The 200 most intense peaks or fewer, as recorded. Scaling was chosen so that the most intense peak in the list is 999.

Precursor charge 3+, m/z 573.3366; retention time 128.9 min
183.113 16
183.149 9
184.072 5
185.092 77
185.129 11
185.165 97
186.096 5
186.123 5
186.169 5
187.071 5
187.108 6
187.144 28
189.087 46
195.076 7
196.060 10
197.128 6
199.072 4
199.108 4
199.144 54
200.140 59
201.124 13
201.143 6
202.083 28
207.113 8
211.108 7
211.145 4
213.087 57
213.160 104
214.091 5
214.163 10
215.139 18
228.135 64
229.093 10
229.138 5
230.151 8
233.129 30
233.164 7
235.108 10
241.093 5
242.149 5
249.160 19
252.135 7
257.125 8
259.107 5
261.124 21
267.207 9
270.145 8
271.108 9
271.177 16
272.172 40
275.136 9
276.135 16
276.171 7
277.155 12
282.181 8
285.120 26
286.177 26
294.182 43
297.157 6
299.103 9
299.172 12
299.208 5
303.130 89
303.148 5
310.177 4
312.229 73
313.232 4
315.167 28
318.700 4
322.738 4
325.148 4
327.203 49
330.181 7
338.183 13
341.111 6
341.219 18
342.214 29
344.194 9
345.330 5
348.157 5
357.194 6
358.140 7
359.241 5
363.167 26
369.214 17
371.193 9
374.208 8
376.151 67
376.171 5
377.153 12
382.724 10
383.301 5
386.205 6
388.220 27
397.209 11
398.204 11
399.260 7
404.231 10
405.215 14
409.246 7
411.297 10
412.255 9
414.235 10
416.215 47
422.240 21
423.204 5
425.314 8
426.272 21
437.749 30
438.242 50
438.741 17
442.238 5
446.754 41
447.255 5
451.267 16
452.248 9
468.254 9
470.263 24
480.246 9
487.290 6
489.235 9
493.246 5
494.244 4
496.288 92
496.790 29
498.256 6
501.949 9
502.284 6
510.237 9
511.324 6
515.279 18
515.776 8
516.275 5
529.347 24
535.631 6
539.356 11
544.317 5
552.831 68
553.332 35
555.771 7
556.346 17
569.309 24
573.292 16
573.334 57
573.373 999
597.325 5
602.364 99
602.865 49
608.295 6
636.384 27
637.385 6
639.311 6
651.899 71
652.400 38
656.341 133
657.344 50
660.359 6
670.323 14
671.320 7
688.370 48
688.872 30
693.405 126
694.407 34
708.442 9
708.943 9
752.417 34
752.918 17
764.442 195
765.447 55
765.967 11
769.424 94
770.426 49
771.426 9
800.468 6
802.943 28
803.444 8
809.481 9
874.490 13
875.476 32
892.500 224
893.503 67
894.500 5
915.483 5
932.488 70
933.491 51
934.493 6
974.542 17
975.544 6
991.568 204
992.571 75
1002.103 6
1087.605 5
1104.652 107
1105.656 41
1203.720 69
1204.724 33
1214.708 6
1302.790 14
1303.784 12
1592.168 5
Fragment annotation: y2 = 338.18, y3 = 451.27, y5 = 636.38, y6 = 693.41, y7 = 764.44, y7 2+ = 382.72, y8 = 892.50, y8 2+ = 446.75, y9 = 991.57, y9 2+ = 496.29, y10 = 1104.65, y10 2+ = 552.83, y11 = 1203.72, y11 2+ = 602.36, y12 = 1302.79, y12 2+ = 651.90, y13 2+ = 708.44, b2 = 189.09, b3 = 303.13, b4 = 416.22, b5 = 515.28, y7-NH3 2+ = 374.21, y8-NH3 = 875.48, y8-NH3 2+ = 438.24, y9-NH3 = 974.54, y10-NH3 2+ = 544.32, y15-NH3 2+ = 800.47, b3-H2O = 285.12, b4-H2O = 398.20, b5-NH3 = 498.26, b6-NH3 = 597.33, b8-NH3 = 809.48, a3 = 275.14, a4 = 388.22, a5 = 487.29, precursor 3+ = 573.33, internal SN-H2O = 184.07, internal LV-CO = 185.17, internal GK = 186.12, internal VV = 199.14, internal NL-CO = 200.14, internal SN = 202.08, internal LV = 213.16, internal NL = 228.14, internal LY-CO = 249.16, internal QAG = 257.13, internal LY = 277.16, internal SNL-H2O = 297.16, internal VQA = 299.17, internal GKL = 299.21, internal LVV = 312.23, internal SNL = 315.17, internal NLV = 327.20, internal IVQ = 341.22, internal VVIV = 411.30, internal IVQA = 412.26, internal SNLV = 414.24, internal LVVI = 425.31, internal NLVV = 426.27, internal LV-CO isotope = 186.17, internal NL-CO isotope = 201.14, internal LV isotope = 214.16, internal NL isotope = 229.14, internal LVV isotope = 313.23, y8-NH3 2+ isotope = 438.74, y8 2+ isotope = 447.26, y9 2+ isotope = 496.79, y10 2+ isotope = 553.33, y11 2+ isotope = 602.87, y5 isotope = 637.39, y12 2+ isotope = 652.40, y6 isotope = 694.41, y13 2+ isotope = 708.94, y7 isotope = 765.45, y8 isotope = 893.50, y8 2nd isotope = 894.50, y9-NH3 isotope = 975.54, y9 isotope = 992.57, y10 isotope = 1105.66, y11 isotope = 1204.72, y12 isotope = 1303.78
Suggested sequence: TSNLVVIVQAGGKLYR - almost certain, 99%
Modified residues: none
Chemical formula: C77H132N22O22
Cleavages seen: 12 of 15
Likely co-fragmented peptide: DPYLSFQFK, 2+, precursor 572.79. Ions: b2 = 213.09, y2 = 294.18, b3 = 376.15, y3 = 422.24, b4 = 489.24, y4 = 569.31, y5 = 656.34, y6 = 769.42, y7 = 932.49

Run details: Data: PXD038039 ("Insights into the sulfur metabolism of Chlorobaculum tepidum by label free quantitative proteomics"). The specimen is from Chlorobaculum tepidum TLS. Sample conditions: material: whole cell lysate; time: 20 hours post incubation. Peptides were produced with trypsin as the protease. Precursors were fragmented using HCD.